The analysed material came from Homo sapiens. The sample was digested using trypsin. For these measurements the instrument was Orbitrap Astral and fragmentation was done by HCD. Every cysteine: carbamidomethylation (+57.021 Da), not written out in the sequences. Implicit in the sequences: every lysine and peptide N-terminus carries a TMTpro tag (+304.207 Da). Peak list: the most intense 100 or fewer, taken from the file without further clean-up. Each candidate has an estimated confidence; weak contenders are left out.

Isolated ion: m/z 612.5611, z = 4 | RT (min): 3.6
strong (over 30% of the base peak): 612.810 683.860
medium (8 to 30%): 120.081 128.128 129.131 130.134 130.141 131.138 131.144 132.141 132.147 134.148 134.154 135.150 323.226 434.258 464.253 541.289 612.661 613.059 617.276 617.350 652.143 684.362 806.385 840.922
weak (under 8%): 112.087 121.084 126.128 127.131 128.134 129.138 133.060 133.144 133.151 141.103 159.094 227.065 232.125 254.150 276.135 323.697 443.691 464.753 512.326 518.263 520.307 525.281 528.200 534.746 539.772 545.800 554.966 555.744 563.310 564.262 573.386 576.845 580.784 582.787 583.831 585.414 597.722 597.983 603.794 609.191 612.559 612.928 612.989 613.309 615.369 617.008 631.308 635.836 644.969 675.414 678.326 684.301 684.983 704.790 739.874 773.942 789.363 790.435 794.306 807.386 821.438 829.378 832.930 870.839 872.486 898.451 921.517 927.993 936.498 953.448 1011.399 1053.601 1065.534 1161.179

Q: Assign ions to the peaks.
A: y3+ +HSK (675.414), y4+ +D (790.435), y5++ +H (464.253), y9++ (683.860), y11++ +FQ (821.438), b1+ +E (434.258), b2+ +E (563.310), b3+ +D (678.326), b4+ +Q (806.385), b5+ +F (953.448), b4-NH3+ (789.363), parent++++ (612.559), internal PGV (254.150), imm F (120.081), imm W (159.094), reporter (126.128), reporter (127.131), reporter (128.128), reporter (128.134), reporter (129.131), reporter (129.138), reporter (130.134), reporter (130.141), reporter (131.138), reporter (131.144), reporter (132.141), reporter (132.147), reporter (133.144), reporter (133.151), reporter (134.148), reporter (134.154), reporter (135.150), imm F isotope (121.084), y5++ isotope (464.753), y9++ isotope (684.362), b4+ isotope (807.386)

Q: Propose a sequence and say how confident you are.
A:
* EEDQFQPGVWHDHSK - 0.99

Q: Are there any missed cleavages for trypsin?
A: Count: 0.